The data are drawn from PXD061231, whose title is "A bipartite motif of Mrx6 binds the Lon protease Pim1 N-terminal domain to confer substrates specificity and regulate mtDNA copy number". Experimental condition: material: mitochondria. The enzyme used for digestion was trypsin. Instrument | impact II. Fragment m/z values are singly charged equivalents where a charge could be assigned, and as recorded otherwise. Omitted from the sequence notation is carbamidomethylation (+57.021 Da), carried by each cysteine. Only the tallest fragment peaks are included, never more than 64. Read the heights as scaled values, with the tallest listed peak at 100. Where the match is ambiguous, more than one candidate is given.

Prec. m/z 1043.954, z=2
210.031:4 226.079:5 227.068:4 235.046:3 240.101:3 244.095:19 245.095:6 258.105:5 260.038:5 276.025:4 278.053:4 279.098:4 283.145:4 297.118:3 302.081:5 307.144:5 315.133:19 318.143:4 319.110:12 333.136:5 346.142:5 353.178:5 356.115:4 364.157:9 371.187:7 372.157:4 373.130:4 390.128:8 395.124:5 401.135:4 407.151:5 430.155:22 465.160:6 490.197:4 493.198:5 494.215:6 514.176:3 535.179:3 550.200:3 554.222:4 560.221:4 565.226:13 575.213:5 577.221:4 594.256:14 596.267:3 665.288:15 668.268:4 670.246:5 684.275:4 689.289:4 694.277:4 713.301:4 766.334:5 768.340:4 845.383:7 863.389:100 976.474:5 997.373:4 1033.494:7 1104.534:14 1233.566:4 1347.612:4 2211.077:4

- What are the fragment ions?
  307.144 [y2 +CK]; 493.198 [y4 +EG]; 594.256 [y5 +T]; 665.288 [y6 +A]; 766.334 [y7 +T]; 863.389 [y8 +P]; 976.474 [y9 +I]; 1033.494 [y10 +G]; 1104.534 [y11 +A]; 1233.566 [y12 +E]; 1347.612 [y13 +N]; 315.133 [b3 +GEQ]; 430.155 [b4 +D]; 577.221 [y5-17]; 845.383 [y8-18]; 297.118 [b3-18]; 575.213 [b5-18]; 279.098 [int(DY)]; 407.151 [int(QDY)]; 554.222 [int(QDYF)]

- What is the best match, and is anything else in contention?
  GEQDYFNEAGIPTATEGCK
Reliability: very strong, 98%

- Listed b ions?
  b3 and b4.

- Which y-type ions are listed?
  y2, y4, y5, y6, y7, y8, y9, y10, y11, y12 and y13.